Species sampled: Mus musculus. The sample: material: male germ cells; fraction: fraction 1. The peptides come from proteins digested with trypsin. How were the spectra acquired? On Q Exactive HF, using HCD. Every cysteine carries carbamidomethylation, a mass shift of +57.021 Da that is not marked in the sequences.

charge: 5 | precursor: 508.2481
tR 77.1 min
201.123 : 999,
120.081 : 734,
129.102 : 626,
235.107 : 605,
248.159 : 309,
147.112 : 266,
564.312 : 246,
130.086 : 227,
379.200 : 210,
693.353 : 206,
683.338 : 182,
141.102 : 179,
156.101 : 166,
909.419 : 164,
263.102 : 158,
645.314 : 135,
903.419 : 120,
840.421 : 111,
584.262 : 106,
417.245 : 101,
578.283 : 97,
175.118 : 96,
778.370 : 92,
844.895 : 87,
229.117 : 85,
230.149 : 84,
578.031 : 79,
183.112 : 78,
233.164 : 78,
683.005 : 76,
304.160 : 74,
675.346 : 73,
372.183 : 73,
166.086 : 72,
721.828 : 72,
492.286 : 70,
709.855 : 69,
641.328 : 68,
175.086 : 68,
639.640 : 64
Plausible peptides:
1) DIDFLKEEEHDRFLEEIMTK [0.99]
Modifications: none
Calculated mass: 2536.2156 Da
Error: -4.5 ppm
Bond coverage: 11 of 19
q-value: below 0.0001
Species: Mus musculus
Neutral mass: 2536.204 Da
What each peak is:
201.123 : 999 a2,
120.081 : 734 F immonium,
129.102 : 626 y1-H2O,
235.107 : 605 int. DF-CO,
248.159 : 309 y2,
147.112 : 266 y1,
564.312 : 246 unknown,
130.086 : 227 y1-NH3,
379.200 : 210 y3,
693.353 : 206 unknown,
683.338 : 182 y16+++ 13C,
141.102 : 179 unknown,
156.101 : 166 unknown,
909.419 : 164 unknown,
263.102 : 158 int. DF,
645.314 : 135 y15+++,
903.419 : 120 y14++,
840.421 : 111 unknown,
584.262 : 106 unknown,
417.245 : 101 unknown,
578.283 : 97 unknown,
175.118 : 96 unknown,
778.370 : 92 unknown,
844.895 : 87 unknown,
229.117 : 85 b2,
230.149 : 84 y2-H2O,
578.031 : 79 unknown,
183.112 : 78 unknown,
233.164 : 78 unknown,
683.005 : 76 y16+++,
304.160 : 74 unknown,
675.346 : 73 unknown,
372.183 : 73 unknown,
166.086 : 72 unknown,
721.828 : 72 unknown,
492.286 : 70 y4,
709.855 : 69 y11++,
641.328 : 68 y10++,
175.086 : 68 unknown,
639.640 : 64 b15+++